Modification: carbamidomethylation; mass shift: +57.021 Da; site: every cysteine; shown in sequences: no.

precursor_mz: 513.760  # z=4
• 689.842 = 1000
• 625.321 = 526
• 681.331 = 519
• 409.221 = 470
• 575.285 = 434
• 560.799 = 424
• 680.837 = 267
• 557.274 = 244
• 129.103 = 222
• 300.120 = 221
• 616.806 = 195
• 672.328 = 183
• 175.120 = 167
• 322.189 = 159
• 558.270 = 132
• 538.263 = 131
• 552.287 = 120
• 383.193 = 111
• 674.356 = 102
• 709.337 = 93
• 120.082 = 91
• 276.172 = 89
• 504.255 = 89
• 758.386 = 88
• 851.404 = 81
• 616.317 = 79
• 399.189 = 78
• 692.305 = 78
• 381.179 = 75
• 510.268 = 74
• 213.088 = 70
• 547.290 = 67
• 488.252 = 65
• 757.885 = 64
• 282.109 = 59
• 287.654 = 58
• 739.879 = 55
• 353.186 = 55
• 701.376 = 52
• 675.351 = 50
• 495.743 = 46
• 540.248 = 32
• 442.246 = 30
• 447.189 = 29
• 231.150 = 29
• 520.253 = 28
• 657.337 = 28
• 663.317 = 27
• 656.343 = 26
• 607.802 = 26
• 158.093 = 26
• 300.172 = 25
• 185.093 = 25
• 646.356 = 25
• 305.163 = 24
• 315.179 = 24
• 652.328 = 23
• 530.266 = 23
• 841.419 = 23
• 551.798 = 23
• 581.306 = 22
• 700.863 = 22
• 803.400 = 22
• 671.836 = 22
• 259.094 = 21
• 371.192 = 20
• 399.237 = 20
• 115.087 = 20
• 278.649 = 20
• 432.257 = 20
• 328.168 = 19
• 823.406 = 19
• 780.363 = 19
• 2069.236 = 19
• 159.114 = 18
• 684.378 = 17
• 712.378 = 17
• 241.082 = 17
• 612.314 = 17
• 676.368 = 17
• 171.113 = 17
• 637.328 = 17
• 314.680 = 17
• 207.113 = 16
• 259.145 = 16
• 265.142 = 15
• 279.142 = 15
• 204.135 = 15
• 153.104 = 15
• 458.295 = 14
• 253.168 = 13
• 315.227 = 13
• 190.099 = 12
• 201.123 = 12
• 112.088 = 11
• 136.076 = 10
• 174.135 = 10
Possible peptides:
1. KFPDSVEELRAAGNESFR (99%)
Modified residues: none
Molecular formula: C89H138N26O30
Backbone bonds with an ion: 15 of 17
Protein match: Mitochondrial import receptor subunit TOM34 (TOMM34, Q15785)
Protein positions: 4-21
Organism: Homo sapiens
Neutral mass: 2051.011 Da
Annotation: 112.088 R-17 immonium, 120.082 F immonium, 158.093 y1-17, 175.120 y1, 185.093 PD-28 internal, 213.088 PD internal, 241.082 EE-18 internal, 259.094 EE internal, 259.145 b2-17, 276.172 b2, 279.142 b5-18^2+, 282.109 PDS-18 internal, 300.120 PDS internal, 305.163 y2-17, 322.189 y2, 399.189 PDSV internal, 399.237 ELR internal, 409.221 y3, 447.189 FPDS internal, 488.252 b4, 495.743 y9-17^2+, 504.255 y9^2+, 520.253 y4-18, 538.263 y4, 547.290 a5, 551.798 y10-18^2+, 552.287 y10-17^2+, 557.274 b5-18, 560.799 y10^2+, 575.285 b5, 616.317 y11-18^2+, 616.806 y11-17^2+, 625.321 y11^2+, 646.356 a6, 656.343 b6-18, 674.356 b6, 680.837 y12-18^2+, 681.331 y12-17^2+, 689.842 y12^2+, 692.305 y6-17, 700.863 b13^2+, 709.337 y6, 757.885 b14^2+, 758.386 b14^2+ isotope, 780.363 y7, 803.400 b7, 851.404 y8

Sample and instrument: Origin (species): Homo sapiens. How were the ions fragmented? By HCD.